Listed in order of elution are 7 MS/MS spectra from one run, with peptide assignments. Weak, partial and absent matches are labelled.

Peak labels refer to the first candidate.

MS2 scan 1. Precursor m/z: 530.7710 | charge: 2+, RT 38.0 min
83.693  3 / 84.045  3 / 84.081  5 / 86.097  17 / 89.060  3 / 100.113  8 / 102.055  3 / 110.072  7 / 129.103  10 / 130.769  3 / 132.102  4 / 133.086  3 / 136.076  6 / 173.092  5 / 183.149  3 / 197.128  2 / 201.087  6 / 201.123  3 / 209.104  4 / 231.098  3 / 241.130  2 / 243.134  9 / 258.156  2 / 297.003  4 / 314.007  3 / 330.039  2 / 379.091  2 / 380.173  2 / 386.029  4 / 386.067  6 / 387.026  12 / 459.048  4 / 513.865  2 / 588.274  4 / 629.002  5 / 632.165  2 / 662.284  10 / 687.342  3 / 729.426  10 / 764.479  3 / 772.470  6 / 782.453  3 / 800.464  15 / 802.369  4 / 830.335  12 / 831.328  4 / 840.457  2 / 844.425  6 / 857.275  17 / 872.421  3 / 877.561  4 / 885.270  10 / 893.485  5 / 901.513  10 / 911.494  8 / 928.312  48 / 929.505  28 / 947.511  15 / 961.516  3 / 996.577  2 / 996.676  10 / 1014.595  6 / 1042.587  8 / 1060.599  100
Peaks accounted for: 929.505 -> y8; 662.284 -> b5; 380.173 -> b6²⁺ +P; 872.421 -> b7 +I; 844.425 -> a7; 84.045 -> immonium Q-NH3; 86.097 -> immonium L/I; 110.072 -> immonium H
Matches: {"MHHQQPIAV": "outside chance"}

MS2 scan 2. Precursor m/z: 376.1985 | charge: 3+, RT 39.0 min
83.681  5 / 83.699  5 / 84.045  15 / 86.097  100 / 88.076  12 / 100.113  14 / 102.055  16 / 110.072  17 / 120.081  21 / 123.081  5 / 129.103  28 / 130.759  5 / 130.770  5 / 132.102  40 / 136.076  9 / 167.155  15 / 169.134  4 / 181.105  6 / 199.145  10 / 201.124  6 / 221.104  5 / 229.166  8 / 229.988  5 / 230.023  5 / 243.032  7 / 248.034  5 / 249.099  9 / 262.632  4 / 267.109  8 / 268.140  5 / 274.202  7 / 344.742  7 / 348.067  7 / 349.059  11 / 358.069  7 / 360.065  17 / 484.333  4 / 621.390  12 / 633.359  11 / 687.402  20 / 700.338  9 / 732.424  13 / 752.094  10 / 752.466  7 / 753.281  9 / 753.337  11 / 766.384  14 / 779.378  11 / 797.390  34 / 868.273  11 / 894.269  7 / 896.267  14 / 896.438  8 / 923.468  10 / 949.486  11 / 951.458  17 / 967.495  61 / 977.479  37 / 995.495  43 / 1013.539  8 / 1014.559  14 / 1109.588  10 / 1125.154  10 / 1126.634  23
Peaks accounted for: 132.102 -> y1 +L; 766.384 -> b6; 995.495 -> b8 +QT; 977.479 -> b8-H2O; 967.495 -> a8; 84.045 -> immonium E-H2O; 86.097 -> immonium L/I; 102.055 -> immonium E; 136.076 -> immonium Y
Matches: {"KMTELYQTL": "uncertain"}

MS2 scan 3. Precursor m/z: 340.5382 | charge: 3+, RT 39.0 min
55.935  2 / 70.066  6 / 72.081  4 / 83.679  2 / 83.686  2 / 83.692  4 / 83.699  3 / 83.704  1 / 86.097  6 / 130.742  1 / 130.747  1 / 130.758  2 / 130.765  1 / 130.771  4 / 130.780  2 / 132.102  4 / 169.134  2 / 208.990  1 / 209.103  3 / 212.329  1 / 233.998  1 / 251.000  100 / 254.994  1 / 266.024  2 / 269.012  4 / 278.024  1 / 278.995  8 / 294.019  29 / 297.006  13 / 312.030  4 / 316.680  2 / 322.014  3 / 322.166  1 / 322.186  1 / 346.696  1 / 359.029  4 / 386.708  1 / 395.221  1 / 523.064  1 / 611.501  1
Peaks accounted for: 132.102 -> y1 +L; 209.103 -> b2 +AH; 322.186 -> b3 +I; 346.696 -> b6²⁺ +QKN; 395.221 -> b7²⁺ +P; 386.708 -> b7-NH3²⁺; 70.066 -> immonium P; 72.081 -> immonium V; 86.097 -> immonium L/I
Matches: {"AHIQKNPVL": "probable"}
Mods: none | Calculated monoisotopic mass: 1018.5924 Da | From protein: Integrin alpha-X (ITGAX, P20702) | Taxon: Homo sapiens | Order taken from the database: A1-H2, Q4-N6

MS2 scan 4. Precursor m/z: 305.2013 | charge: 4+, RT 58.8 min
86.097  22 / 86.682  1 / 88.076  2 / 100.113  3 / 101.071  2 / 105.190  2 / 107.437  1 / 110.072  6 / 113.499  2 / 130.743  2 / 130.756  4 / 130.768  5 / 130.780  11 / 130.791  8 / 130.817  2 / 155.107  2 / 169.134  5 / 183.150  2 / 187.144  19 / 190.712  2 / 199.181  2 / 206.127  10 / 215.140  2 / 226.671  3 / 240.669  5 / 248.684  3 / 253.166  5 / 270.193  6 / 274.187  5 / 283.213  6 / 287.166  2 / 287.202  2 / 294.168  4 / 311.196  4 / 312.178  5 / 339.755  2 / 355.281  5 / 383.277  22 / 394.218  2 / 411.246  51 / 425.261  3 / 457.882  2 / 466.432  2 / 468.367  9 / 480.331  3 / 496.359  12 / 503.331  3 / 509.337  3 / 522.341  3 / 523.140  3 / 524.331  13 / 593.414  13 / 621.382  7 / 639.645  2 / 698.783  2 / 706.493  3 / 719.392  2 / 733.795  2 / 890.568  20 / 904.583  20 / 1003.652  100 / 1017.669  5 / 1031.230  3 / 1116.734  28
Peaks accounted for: 274.187 -> y2 +RV; 411.246 -> y3 +H; 206.127 -> y3²⁺; 524.331 -> y4 +L; 621.382 -> y5 +P; 311.196 -> y5²⁺; 890.568 -> y7 +RI; 1003.652 -> y8 +I; 1116.734 -> y9 +L; 215.140 -> b2 +TL; 394.218 -> y3-NH3; 187.144 -> a2; 270.193 -> int(IR); 294.168 -> int(HR); 383.277 -> int(LIR); 480.331 -> int(IRIP); 496.359 -> int(LIRI); 86.097 -> immonium L/I; 110.072 -> immonium H
Matches: {"TLIRIPLHRV": "secure"}
Mods: none | Calculated monoisotopic mass: 1216.7768 Da | From protein: Napsin-A (NAPSA, O96009) | Taxon: Homo sapiens | Order taken from the database: R4-I5, R9-V10

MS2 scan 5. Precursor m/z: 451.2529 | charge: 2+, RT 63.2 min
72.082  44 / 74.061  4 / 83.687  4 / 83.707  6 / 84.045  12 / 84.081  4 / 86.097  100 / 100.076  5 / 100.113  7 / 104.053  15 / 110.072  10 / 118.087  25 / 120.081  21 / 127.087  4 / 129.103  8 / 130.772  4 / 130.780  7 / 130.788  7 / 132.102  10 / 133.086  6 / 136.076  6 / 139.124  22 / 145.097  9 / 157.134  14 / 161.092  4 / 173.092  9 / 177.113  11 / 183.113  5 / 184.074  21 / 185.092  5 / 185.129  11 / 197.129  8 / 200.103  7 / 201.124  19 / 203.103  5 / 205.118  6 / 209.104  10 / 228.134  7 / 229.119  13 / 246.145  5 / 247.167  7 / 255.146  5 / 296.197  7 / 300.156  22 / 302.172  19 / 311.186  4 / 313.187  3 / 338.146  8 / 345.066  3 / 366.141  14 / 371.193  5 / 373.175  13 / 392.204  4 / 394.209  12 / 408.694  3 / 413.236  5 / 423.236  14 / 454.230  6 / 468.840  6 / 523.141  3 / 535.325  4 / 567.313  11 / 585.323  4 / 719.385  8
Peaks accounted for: 118.087 -> y1 +V; 246.145 -> y2 +Q; 185.129 -> b2 +LA; 300.156 -> b3 +D; 413.236 -> b4 +L; 585.323 -> b6 +AT; 100.076 -> y1-H2O; 228.134 -> y2-H2O; 229.119 -> y2-NH3; 567.313 -> b6-H2O; 157.134 -> a2; 371.193 -> int(ADLA); 72.082 -> immonium V; 74.061 -> immonium T; 84.045 -> immonium Q-NH3; 86.097 -> immonium L/I
Matches: {"LADLATAQV": "probable"}
Mods: none | Calculated monoisotopic mass: 900.4916 Da | From protein: Zinc finger protein ZIC 5 (ZIC5, Q96T25) | Taxon: Homo sapiens | Order taken from the database: L1-A2, A5-T6

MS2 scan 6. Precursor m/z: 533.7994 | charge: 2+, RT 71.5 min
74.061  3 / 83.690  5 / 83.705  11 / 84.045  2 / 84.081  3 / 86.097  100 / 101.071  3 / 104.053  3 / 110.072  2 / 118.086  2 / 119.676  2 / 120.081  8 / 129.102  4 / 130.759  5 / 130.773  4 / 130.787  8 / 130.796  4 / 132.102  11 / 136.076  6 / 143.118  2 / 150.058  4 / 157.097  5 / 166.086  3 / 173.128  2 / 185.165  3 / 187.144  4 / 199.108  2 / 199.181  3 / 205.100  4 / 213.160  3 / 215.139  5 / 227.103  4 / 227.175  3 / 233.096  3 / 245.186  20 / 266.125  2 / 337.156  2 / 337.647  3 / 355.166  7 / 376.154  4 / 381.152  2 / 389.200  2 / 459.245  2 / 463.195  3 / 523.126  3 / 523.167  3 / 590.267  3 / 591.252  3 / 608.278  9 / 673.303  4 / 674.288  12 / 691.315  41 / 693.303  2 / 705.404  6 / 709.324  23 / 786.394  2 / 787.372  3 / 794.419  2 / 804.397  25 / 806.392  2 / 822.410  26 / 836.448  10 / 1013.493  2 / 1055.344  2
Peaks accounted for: 132.102 -> y1 +L; 245.186 -> y2 +L; 266.125 -> b2 +QH; 381.152 -> b3 +D; 608.278 -> b5 +VQ; 709.324 -> b6 +T; 355.166 -> b6²⁺; 822.410 -> b7 +L; 227.175 -> y2-H2O; 463.195 -> b4-NH3; 590.267 -> b5-H2O; 591.252 -> b5-NH3; 691.315 -> b6-H2O; 804.397 -> b7-H2O; 459.245 -> b8-H2O²⁺; 101.071 -> a1; 794.419 -> a7; 187.144 -> int(TL-CO); 215.139 -> int(TL); 74.061 -> immonium T; 84.045 -> immonium Q-NH3; 86.097 -> immonium L/I; 110.072 -> immonium H
Matches: {"QHDVQTLLL": "secure"}
Mods: none | Calculated monoisotopic mass: 1065.5819 Da | From protein: Sterile alpha motif domain-containing protein 9-like (SAMD9L, Q8IVG5) | Taxon: Homo sapiens | Order taken from the database: Q1-H2, V4-Q5

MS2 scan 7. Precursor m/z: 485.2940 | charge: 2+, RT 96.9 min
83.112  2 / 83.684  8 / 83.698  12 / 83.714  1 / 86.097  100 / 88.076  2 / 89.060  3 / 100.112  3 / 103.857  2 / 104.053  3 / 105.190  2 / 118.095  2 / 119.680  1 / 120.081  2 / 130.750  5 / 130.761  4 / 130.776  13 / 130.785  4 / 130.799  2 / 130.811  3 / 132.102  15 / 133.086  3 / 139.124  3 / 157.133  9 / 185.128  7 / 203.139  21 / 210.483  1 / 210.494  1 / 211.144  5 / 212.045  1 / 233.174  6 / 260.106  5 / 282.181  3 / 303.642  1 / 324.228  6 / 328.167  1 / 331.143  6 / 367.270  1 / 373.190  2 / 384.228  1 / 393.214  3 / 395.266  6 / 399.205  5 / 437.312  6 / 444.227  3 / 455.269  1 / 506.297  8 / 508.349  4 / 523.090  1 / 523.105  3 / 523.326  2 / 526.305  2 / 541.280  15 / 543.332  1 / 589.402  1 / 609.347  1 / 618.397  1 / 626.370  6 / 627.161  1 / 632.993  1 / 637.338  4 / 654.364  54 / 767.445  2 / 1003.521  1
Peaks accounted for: 132.102 -> y1 +L; 203.139 -> y2 +A; 260.106 -> b2 +MQ; 331.143 -> b3 +A; 541.280 -> b5 +PL; 654.364 -> b6 +L; 767.445 -> b7 +I; 185.128 -> y2-H2O; 637.338 -> b6-NH3; 626.370 -> a6; 211.144 -> int(PL); 282.181 -> int(APL); 324.228 -> int(PLL); 395.266 -> int(APLL); 437.312 -> int(PLLI); 508.349 -> int(PLLIA); 86.097 -> immonium L/I; 104.053 -> immonium M
Matches: {"MQAPLLIAL": "probable", "LMQAPLLIA": "outside chance"}
Different peptides fit this precursor.
Mods: none | Calculated monoisotopic mass: 968.5729 Da | From protein: Ganglioside GM2 activator (GM2A, P17900) | Taxon: Homo sapiens | Order taken from the database: M1-Q2, P4-L5

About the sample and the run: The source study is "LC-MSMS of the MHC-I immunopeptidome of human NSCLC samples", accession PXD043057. Organism: Homo sapiens. Protease digestion: not performed. Instrument of acquisition: orbitrap.